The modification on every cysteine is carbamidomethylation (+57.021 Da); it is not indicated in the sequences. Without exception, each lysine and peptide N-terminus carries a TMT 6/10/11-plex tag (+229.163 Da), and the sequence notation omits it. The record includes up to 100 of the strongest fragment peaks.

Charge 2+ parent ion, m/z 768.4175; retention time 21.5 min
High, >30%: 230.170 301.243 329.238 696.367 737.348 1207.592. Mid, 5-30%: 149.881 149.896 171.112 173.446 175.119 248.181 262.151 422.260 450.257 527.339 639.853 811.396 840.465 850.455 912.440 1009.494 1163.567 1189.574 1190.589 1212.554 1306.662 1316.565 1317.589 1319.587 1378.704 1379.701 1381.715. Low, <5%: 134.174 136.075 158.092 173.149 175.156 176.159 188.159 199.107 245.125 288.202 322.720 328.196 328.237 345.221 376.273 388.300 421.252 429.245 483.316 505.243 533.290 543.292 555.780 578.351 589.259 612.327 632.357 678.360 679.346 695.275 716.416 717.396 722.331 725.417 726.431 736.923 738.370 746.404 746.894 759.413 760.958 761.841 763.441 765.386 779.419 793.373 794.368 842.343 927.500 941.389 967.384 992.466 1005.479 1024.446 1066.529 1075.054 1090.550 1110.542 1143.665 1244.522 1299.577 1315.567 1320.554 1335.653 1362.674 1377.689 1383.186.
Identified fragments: 175.12: y1+ +R | 288.20: y2+ +I | 345.22: y3+ +G | 696.37: y6+ +SYT | 811.40: y7+ +N(deam) | 912.44: y8+ +T | 1009.49: y9+ +P | 1110.54: y10+ +T | 555.78: y10++ | 1207.59: y11+ +P | 329.24: b1+ +V | 527.34: b3+ +PT | 840.47: b6+ +PTN(deam) | 927.50: b7+ +S | 1090.55: b8+ +Y | 158.09: y1-NH3+ | 328.20: y3-NH3+ | 429.25: y4-NH3+ | 678.36: y6-H2O+ | 679.35: y6-NH3+ | 794.37: y7-NH3+ | 992.47: y9-NH3+ | 1189.57: y11-H2O+ | 301.24: a1+ | 759.41: precursor-H2O++ | 171.11: int GI | 199.11: int PT | 136.08: Y immonium | 230.17: tag ion
Rank 1: VPTPTN(deam)SYTGIR
Confidence: confident, 99%
Monoisotopic mass: 1534.8194 Da | Explained intensity: 58% | Bond coverage: 11 of 11 | Residues whose order the peaks leave open: none

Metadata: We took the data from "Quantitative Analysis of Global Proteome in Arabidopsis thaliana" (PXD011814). Sample source (organism): Arabidopsis thaliana. The sample: material: seedling. Proteolytic enzyme: trypsin. Data were collected with HCD fragmentation on Q Exactive.